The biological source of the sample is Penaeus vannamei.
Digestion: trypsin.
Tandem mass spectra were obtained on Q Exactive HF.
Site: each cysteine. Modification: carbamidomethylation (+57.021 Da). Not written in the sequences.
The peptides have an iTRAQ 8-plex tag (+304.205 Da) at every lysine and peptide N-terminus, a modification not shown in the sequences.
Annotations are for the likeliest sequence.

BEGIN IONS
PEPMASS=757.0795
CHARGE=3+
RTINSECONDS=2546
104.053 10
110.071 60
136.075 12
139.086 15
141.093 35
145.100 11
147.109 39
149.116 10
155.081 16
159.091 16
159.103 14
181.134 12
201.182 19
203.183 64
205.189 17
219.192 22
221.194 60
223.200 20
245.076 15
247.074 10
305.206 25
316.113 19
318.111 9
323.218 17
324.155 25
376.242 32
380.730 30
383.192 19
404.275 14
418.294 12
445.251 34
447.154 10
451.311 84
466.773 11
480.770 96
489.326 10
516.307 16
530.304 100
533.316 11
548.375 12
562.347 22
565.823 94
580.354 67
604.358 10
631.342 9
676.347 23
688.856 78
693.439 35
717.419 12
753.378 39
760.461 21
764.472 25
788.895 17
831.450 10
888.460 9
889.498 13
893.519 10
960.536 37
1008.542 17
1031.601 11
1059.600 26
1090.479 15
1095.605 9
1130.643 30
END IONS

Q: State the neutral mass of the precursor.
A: (m/z − 1.00728) × 3 = 2268.217 Da.

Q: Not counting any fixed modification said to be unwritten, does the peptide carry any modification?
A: Modifications to report: none.

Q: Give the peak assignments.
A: b7++ 530.304; b6++ 480.770; b8++ 565.823; y1 451.311; b10++ 688.856; y2 580.354; b11++ 753.378; b6 960.536; y3 693.439; b5++ 445.251; b4++ 380.730; b8 1130.643; b7 1059.600; y4 764.472; y2-H2O 562.347; b4 760.461; int DEA 316.113; b3++ 323.218; y6 1008.542; b12++ 788.895; int DE 245.076; b5 889.498; a7 1031.601; int MD 247.074; immonium M 104.053; int AMDE 447.154; y5 893.519; int AMD 318.111; b9++ 631.342

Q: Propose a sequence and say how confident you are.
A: {"RALDEAVAMDEAIEK": 0.99}